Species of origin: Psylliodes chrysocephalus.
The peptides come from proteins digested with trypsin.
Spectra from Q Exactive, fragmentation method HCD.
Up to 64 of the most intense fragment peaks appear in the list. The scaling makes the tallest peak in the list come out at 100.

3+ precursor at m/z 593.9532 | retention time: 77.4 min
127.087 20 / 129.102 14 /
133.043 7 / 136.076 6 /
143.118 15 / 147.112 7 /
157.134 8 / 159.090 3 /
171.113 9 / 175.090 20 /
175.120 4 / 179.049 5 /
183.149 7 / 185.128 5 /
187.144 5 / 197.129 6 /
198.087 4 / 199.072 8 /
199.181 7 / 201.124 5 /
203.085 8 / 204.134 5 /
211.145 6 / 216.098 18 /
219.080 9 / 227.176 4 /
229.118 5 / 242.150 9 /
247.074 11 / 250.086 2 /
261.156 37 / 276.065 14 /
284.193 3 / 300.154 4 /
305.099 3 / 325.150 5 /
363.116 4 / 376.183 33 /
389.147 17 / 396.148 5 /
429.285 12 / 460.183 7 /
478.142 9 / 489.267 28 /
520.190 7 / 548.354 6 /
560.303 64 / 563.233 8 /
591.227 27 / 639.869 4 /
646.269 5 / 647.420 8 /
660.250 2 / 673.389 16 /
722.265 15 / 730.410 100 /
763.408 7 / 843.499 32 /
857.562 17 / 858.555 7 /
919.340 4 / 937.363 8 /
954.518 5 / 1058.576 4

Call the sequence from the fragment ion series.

Converting the precursor at m/z 593.9532 (3+) to neutral mass gives 1778.838 Da.

y fragments, read from the C-terminus, starting with one water and one proton (19.018):
y1 147.112: +128.094 = K
y2 204.134: +57.022 = G
y3 261.156: +57.022 = G
y4 376.183: +115.027 = D
y5 489.267: +113.084 = L/I
y6 560.303: +71.036 = A
y7 673.389: +113.086 = L/I
y8 730.410: +57.021 = G
y9 843.499: +113.089 = L/I
y11 1058.576: +215.077 = tentatively N + T, or Q + S, order unknown
Delta mass, final y ion to intact peptide (MH+): 721.27 = unidentified residues

The b series goes from the N-terminus, and its starting value is a proton (1.007):
b2 203.085: +202.078 = tentatively A + M, or D + S, or T + T, order unknown
b3 363.116: +160.031 = C(+57.02)
b4 478.142: +115.026 = D
b5 591.227: +113.085 = L/I
b6 722.265: +131.038 = M
b8 937.363: +215.098 = tentatively N + T, or Q + S, order unknown

Putting the steps together: [202.078]C(cam)DLM[215.098]LGLALDGGK. This is not a full sequence. L stands for leucine or isoleucine, which have the same mass.

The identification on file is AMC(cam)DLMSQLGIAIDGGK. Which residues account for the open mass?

- AM: calculated 202.078, observed 202.078
- SQ: calculated 215.091, observed 215.098
Calculated mass 1778.837 Da; observed 1778.838 Da.

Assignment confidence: near certain
Fragment matches:
730.410,y8
560.303,y6
261.156,y3
376.183,y4
843.499,y9
489.267,y5
591.227,b5
175.090,a2
216.098,internal SQ
389.147,internal C(cam)DL
673.389,y7
143.118,internal LG-CO
722.265,b6
129.102,y1-H2O
276.065,internal C(cam)D
219.080,internal MS
478.142,b4
171.113,internal LG
242.150,internal QL
563.233,a5
203.085,b2
937.363,b8
157.134,internal IA-CO
133.043,C(cam) immonium
147.112,y1
520.190,internal MC(cam)DL
204.134,y2
229.118,internal DL
201.124,internal DL-CO
185.128,internal IA
954.518,y10-NH3
363.116,b3
919.340,b8-H2O
198.087,internal SQ-H2O
300.154,internal AID
1058.576,y11